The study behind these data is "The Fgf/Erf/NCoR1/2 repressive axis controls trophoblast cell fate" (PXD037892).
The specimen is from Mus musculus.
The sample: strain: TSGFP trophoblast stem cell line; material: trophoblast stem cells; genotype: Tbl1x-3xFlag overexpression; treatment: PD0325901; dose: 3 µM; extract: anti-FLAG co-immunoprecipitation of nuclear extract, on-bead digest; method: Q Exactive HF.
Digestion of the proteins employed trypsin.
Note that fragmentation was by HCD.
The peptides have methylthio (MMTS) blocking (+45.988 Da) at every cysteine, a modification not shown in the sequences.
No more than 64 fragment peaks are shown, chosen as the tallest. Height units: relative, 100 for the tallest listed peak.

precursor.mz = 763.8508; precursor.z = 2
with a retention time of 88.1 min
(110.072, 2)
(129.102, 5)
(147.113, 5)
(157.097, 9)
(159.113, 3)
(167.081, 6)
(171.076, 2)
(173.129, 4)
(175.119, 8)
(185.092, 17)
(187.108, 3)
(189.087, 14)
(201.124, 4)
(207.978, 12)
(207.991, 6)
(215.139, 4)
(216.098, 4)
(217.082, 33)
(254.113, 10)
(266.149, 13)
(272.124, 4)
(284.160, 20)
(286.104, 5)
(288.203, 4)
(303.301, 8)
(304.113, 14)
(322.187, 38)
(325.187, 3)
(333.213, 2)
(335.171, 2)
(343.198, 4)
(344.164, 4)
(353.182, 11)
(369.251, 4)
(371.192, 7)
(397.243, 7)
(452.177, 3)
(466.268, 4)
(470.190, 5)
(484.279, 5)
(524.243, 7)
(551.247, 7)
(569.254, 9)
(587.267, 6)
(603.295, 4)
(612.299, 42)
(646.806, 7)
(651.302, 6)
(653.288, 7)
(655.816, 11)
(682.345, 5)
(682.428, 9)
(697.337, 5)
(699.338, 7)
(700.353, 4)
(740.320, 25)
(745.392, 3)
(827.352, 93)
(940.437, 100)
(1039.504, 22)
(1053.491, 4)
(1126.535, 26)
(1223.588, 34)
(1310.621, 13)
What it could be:
* SESPSVISSESDFR: very strong, 99%
Molecular formula: C63H99N17O27; Calculated monoisotopic mass: 1525.6896 Da; Precursor mass error: -1.7 ppm; Cleavages seen: 11 of 13; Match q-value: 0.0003; Protein: Tyrosine-protein phosphatase non-receptor type 13 (Ptpn13, Q64512); Residues: 411-424; Precursor neutral mass: 1525.687 Da
Labelled peaks: y1+ (175.119), y2+ (322.187), y4+ (524.243), y5+ (653.288), y6+ (740.320), y7+ (827.352), y8+ (940.437), y9+ (1039.504), y10+ (1126.535), y11+ (1223.588), y11++ (612.299), y12+ (1310.621), y12++ (655.816), b2+ (217.082), b3+ (304.113), b6+ (587.267), b7+ (700.353), y11-H2O++ (603.295), y12-H2O++ (646.806), b3-H2O+ (286.104), b5-H2O+ (470.190), b6-H2O+ (569.254), b7-H2O+ (682.345), a2+ (189.087), int SP-CO (157.097), int SV-CO (159.113), int SP-H2O (167.081), int IS-CO (173.129), int SP (185.092), int SV (187.108), int IS (201.124), int SPS-H2O (254.113), int PSV-H2O (266.149), int SPS (272.124), int PSV (284.160), int SPSV (371.192), int PSVI (397.243), int PSVIS (484.279)